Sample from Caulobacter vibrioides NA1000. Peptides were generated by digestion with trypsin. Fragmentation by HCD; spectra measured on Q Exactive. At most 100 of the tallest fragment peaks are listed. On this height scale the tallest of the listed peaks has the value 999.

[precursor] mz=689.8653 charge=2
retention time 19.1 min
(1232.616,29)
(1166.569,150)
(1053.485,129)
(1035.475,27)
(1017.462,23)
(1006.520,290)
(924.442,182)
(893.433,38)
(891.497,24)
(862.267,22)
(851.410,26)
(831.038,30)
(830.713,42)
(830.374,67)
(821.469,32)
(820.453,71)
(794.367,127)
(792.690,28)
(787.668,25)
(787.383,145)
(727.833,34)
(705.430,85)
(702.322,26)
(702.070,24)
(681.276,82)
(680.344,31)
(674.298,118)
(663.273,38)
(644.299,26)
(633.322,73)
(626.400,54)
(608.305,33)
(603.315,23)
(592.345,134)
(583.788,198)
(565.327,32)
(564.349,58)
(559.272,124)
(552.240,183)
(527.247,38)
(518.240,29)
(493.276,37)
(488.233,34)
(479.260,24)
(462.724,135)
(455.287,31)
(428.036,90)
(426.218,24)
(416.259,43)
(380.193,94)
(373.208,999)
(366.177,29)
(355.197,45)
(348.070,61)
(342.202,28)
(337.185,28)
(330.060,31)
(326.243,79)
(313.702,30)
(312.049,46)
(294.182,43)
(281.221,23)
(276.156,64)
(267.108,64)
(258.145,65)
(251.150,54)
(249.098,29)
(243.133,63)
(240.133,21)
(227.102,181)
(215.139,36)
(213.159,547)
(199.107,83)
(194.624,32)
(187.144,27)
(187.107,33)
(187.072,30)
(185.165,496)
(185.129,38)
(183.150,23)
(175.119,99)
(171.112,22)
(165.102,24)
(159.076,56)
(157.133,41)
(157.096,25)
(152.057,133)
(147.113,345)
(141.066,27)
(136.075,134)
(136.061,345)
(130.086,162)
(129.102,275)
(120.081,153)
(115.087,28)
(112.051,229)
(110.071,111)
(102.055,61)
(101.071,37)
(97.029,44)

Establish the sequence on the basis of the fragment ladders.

The precursor has m/z 689.8653 and charge 2+, which gives a neutral mass of 1377.716 Da.

y series | from C-terminus | start H2O + H+ (19.018):
y1 147.113: +128.095 = K
y2 276.156: +129.043 = E
y3 373.208: +97.052 = P
y4 488.233: +115.025 = D
y5 559.272: +71.039 = A
y6 674.298: +115.026 = D
y7 787.383: +113.085 = L/I
y8 924.442: +137.059 = H
y9 1053.485: +129.043 = E
y10 1166.569: +113.084 = L/I
What remains between the final y ion and the whole peptide (MH+)? 212.15 = a gap that may be L/I + V (this step gives no order)

For the b series, read from the N-terminus and start from a proton (1.007):
b2 213.159: +212.152 = a gap that may be L/I + V (this step gives no order)
b3 326.243: +113.084 = L/I
b4 455.287: +129.044 = E
b5 592.345: +137.058 = H
b6 705.430: +113.085 = L/I
b7 820.453: +115.023 = D
b8 891.497: +71.044 = A
b9 1006.520: +115.023 = D
b11 1232.616: +226.096 = a gap that may be E + P (this step gives no order)
From the last b ion up to MH+ less water: 128.10 = K

So far the sequence reads <gap 212.152>LEHLDADPEK, with masses in place of the unread parts. L = Leu or Ile.

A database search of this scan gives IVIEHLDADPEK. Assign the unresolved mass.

212.152 Da is IV, whose residues add up to 212.152.
Peptide mass: 1377.714 Da (calculated).

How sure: 99%
Annotation: 102.055 (imm. E); 110.071 (imm. H); 129.102 (y1-H2O); 130.086 (y1-NH3); 147.113 (y1); 159.076 (int DA-CO); 185.165 (a2); 187.072 (int DA); 199.107 (int PE-CO); 213.159 (b2); 215.139 (int IE-CO); 227.102 (int PE); 243.133 (int IE); 249.098 (int EH-H2O); 251.150 (int HL); 258.145 (y2-H2O); 267.108 (int EH); 276.156 (y2); 326.243 (b3); 342.202 (int VIE); 355.197 (y3-H2O); 366.177 (int HLD); 373.208 (y3); 380.193 (int IEH); 455.287 (b4); 462.724 (y8++); 479.260 (int VIEH); 488.233 (y4); 493.276 (int IEHL); 518.240 (y9-H2O++); 527.247 (y9++); 559.272 (y5); 564.349 (a5); 583.788 (y10++); 592.345 (b5); 633.322 (y11++); 674.298 (y6); 705.430 (b6); 787.383 (y7); 820.453 (b7); 891.497 (b8); 924.442 (y8); 1006.520 (b9); 1035.475 (y9-H2O); 1053.485 (y9); 1166.569 (y10); 1232.616 (b11)